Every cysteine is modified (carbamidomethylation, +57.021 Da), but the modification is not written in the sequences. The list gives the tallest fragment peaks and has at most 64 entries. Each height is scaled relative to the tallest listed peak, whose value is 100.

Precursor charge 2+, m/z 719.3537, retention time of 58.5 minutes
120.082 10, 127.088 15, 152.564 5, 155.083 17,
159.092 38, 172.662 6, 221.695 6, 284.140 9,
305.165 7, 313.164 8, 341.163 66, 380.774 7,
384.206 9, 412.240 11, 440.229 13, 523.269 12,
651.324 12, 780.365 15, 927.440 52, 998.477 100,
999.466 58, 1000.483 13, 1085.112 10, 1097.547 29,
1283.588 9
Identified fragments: 523.269: y4; 651.324: y5; 780.365: y6; 927.440: y7; 998.477: y8; 1097.547: y9; 155.083: b2; 341.163: b3; 440.229: b4; 305.165: y2-17; 127.088: a2; 412.240: a4; 284.140: internal PW; 120.082: imm F; 159.092: imm W
Candidate sequences:
1. GPWVAFEQSNFR	99%
Formula: C67H92N18O18; Calculated mass: 1436.6837 Da; Precursor error: +6.4 ppm; Matched intensity: 76%; From protein: Beta-crystallin B1 (CRYBB1, P53674); Taxon: Homo sapiens

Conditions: The specimen is from Homo sapiens. The experiment used HCD for fragmentation.